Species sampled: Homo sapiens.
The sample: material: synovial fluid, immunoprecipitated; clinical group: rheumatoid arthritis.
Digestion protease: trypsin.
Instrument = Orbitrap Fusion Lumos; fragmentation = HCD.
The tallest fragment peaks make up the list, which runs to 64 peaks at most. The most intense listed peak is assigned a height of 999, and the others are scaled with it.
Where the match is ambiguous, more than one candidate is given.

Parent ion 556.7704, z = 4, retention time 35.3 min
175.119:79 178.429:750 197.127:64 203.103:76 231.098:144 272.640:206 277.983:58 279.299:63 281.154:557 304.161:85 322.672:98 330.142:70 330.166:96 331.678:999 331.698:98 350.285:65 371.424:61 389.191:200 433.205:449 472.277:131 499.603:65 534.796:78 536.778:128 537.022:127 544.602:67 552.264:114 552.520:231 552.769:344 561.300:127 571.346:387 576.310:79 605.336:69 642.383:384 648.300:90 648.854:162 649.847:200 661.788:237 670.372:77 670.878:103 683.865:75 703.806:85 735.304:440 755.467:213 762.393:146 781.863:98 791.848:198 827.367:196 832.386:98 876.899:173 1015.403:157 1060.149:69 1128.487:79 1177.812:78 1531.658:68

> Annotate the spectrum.
y(1) +R at 175.119; y(2) +E at 304.161; y(3) +E at 433.205; y(4) +K at 561.300; y(4) 2+ at 281.154; y(5) 2+ +T at 331.678; y(6) 2+ +D at 389.191; y(8) +SC[Trioxidation] at 1015.403; y(9) +L at 1128.487; y(11) 2+ +GH at 661.788; y(12) 2+ +M[Oxidation] at 735.304; y(13) 2+ +L at 791.848; y(14) 2+ +A at 827.367; y(15) 2+ +V at 876.899; b(4) at 472.277; b(5) +V at 571.346; b(6) +A at 642.383; b(7) +L at 755.467; b(11) 2+ at 605.336; b(12) 2+ +S at 648.854; b(14) 2+ +C[Trioxidation]D at 781.863; b(15) 2+ +T at 832.386; y(4)-NH3 2+ at 272.640; y(5)-H2O 2+ at 322.672; parent-H2O 4+ at 552.264; parent-NH3 4+ at 552.520; int. TE-CO at 203.103; int. TE at 231.098; int. TEV at 330.166; parent-NH3 4+ 13C at 552.769

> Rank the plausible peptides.
KITEVALM[Oxidation]GHLSC[Trioxidation]DTKEER
Confidence: 90%

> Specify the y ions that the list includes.
y1, y2, y3, y4, y5, y6, y8, y9, y11, y12, y13, y14 and y15.

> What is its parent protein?
Apolipoprotein B-100 (APOB, P04114), residues 1100 to 1118.